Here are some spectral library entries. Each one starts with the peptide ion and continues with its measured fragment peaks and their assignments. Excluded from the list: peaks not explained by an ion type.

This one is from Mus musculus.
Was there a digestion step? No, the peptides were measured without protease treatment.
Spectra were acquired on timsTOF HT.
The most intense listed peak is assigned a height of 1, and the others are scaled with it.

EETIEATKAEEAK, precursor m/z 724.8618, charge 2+
1231.569;0.06 "b11"
1102.524;0.08 "b10"
976.501;0.40 "y9"
958.493;0.15 "y9-H2O"
847.451;0.64 "y8"
830.422;0.06 "y8-NH3"
776.414;0.49 "y7"
774.347;0.11 "b7"
758.397;0.05 "y7-H2O"
715.852;1.00 "p-H2O^2+"
675.371;0.20 "y6"
602.270;0.09 "b5"
595.817;0.70 "y11^2+"
587.303;0.06 "y11-NH3^2+"
584.259;0.08 "b5-H2O"
547.268;0.13 "y5"
545.295;0.18 "y10^2+"
488.753;0.37 "y9^2+"
479.755;0.06 "y9-H2O^2+"
473.221;0.13 "b4"
455.211;0.23 "b4-H2O"
388.707;0.06 "y7^2+"
360.139;0.50 "b3"
347.193;0.05 "y3"
342.129;0.16 "b3-H2O"
329.180;0.08 "y3-H2O"
259.088;0.16 "b2"
231.100;0.05 "a2"
218.147;0.06 "y2"
Reliability: confident, 99%